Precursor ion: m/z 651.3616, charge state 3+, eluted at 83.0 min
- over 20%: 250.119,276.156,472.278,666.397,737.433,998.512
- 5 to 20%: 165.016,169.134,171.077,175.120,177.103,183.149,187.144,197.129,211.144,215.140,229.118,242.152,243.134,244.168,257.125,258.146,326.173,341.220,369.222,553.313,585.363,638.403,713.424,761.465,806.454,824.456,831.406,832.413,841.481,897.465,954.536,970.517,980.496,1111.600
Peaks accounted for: y2 at 276.156, y4 at 472.278, y5 at 585.363, y6 at 713.424, y7 at 841.481, b2 at 229.118, b5 at 553.313, b6 at 666.397, b7 at 737.433, b7++ at 369.222, b8 at 897.465, b9 at 998.512, b10 at 1111.600, y2-H2O at 258.146, y7-NH3 at 824.456, b9-H2O at 980.496, a6 at 638.403, a9 at 970.517, int PV-CO at 169.134, int IP-CO at 183.149, int TL-CO at 187.144, int PV at 197.129, int IP at 211.144, int TL at 215.140, int LQ at 242.152, int QQ at 257.125, int PVE at 326.173
Candidate: LDRPAIAC(+57.02)TLQQIPVEK (confidence 99%)
Modified residues: carbamidomethylation on C8
Elemental formula: C85H146N24O26S
Precursor mass error: +3.5 ppm
Intensity explained: 75%
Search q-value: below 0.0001
Protein's organism: Bombyx mori
Order taken from the database: L1-D2, R3-A5, P14-V15, E16-K17

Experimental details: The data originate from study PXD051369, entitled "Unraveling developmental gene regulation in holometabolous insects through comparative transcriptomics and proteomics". Organism(s): Bombyx mori. Sample conditions: material: whole animal; time: pupa, day 3 post-pupation; stage: pupa. Digestion protease: trypsin. Which instrument and fragmentation? Orbitrap Exploris 480 and HCD.